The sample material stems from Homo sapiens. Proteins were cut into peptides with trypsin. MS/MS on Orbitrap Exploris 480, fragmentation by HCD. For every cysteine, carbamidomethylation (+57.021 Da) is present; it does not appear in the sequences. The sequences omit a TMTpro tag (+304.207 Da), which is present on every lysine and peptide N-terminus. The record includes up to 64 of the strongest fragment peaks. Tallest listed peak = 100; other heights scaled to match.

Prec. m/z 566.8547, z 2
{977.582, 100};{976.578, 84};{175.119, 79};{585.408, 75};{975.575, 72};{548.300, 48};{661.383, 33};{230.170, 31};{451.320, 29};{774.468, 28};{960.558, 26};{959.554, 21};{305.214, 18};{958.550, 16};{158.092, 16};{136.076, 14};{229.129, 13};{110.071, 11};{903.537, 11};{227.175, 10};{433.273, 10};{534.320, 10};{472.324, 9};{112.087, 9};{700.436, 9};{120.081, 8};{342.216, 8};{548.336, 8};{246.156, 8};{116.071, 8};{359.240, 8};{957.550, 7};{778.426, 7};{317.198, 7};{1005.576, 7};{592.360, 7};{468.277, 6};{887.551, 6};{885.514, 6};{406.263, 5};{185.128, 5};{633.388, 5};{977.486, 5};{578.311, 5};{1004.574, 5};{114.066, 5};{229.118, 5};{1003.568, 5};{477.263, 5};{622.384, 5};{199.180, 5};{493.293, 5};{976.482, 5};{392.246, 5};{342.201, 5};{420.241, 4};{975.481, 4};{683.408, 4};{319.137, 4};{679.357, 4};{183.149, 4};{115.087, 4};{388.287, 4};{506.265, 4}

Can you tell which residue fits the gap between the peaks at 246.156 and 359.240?
Observed difference: 113.084. Matching residue: leucine or isoleucine (L/I). Residue mass: 113.084.

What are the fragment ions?
y1 at 175.119, y2 at 246.156, y3 at 359.240, y4 at 472.324, y5 at 585.408, y6 at 700.436, b1 at 433.273, b2 at 548.300, b3 at 661.383, b4 at 774.468, b5 at 887.551, y1-NH3 at 158.092, y2-NH3 at 229.129, y3-NH3 at 342.216, y6-NH3 at 683.408, a3 at 633.388, int. DIL at 342.201, imm(R-NH3) at 112.087, intact tag at 305.214

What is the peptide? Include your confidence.
QDILLAR
Reliability: very strong

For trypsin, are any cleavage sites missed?
The peptide contains none.

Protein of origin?
Guanine nucleotide-binding protein subunit alpha-12 (GNA12, Q03113), residues 199 to 205 (not unique: other genes encoding it, 1).

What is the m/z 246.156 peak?
m/z 246.156 represents y2, namely the last 2 residues (AR), charge 1+.

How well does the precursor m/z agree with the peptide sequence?
The calculated m/z equals 566.8541; accordingly, the error equals +1.1 ppm.